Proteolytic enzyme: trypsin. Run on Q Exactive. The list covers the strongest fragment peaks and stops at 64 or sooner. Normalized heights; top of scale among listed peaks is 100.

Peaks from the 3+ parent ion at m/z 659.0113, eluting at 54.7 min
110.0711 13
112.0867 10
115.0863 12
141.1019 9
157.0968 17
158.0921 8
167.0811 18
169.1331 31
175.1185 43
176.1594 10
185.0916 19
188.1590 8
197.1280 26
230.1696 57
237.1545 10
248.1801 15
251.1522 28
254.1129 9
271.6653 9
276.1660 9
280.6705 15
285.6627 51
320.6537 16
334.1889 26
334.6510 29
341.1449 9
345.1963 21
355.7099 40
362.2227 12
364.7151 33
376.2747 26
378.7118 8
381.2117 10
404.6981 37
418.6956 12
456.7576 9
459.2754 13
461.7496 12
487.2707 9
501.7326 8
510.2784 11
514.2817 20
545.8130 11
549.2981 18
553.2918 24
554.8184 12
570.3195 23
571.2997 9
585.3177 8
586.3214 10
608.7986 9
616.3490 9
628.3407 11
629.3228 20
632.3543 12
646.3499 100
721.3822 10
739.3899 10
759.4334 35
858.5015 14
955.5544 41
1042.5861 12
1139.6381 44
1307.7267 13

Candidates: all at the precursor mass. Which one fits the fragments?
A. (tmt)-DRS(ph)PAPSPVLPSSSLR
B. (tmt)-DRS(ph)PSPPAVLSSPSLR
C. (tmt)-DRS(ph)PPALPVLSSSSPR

Option A: (tmt)-DRS(ph)PAPSPVLPSSSLR. Matched b and y ions stand at 15 for A, 9 for B and 6 for C.

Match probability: 0.99
Annotation:
  175.1185 y1
  549.2981 y5
  646.3499 y6
  759.4334 y7
  858.5015 y8
  955.5544 y9
  1042.5861 y10
  1139.6381 y11
  570.3195 y11++
  1307.7267 y13
  345.1963 b1
  251.1522 b2++
  334.6510 b3++
  418.6956 b5++
  608.7986 b9++
  158.0921 y1-NH3
  628.3407 y6-H2O
  629.3228 y6-NH3
  285.6627 b3-H3PO4++
  334.1889 b4-H3PO4++
  461.7496 b7-H3PO4++
  501.7326 b7-H2O++
  510.2784 b8-H3PO4++
  616.3490 b10-H3PO4++
  157.0968 internal-PS-CO
  167.0811 internal-PS-H2O
  169.1331 internal-PV-CO
  185.0916 internal-PS
  197.1280 internal-PV
  381.2117 internal-PSPV
  112.0867 imm R-NH3
  230.1696 cleaved tag